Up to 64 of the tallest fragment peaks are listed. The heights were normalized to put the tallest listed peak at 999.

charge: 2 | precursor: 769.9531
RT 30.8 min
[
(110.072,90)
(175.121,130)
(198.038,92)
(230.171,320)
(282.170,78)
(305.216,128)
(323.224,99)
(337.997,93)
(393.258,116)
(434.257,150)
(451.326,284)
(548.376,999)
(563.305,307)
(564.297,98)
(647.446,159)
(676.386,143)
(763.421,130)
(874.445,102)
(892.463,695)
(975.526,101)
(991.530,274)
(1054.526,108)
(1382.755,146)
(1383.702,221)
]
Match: [TMTpro]-EEISEVPK[TMTpro]
Est. probability: 0.99
Modifications: a TMTpro tag on the N-terminus and a TMTpro tag on K8; Formula: C56[13C]14H117N11[15N]4O22; Bonds covered: 7 of 7; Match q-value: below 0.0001; Protein's organism: Mus musculus
Assigned peaks:
[
(110.072,90) none
(175.121,130) none
(198.038,92) none
(230.171,320) none
(282.170,78) none
(305.216,128) intact tag
(323.224,99) none
(337.997,93) none
(393.258,116) none
(434.257,150) b1
(451.326,284) y1
(548.376,999) y2
(563.305,307) b2
(564.297,98) none
(647.446,159) y3
(676.386,143) b3
(763.421,130) b4
(874.445,102) b5-H2O
(892.463,695) b5
(975.526,101) none
(991.530,274) b6
(1054.526,108) none
(1382.755,146) none
(1383.702,221) none
]

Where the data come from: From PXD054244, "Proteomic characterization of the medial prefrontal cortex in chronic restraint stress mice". The material is from Mus musculus. Sample conditions: material: medial prefrontal cortex. Protein cleavage by trypsin. The instrument was Orbitrap Fusion Lumos.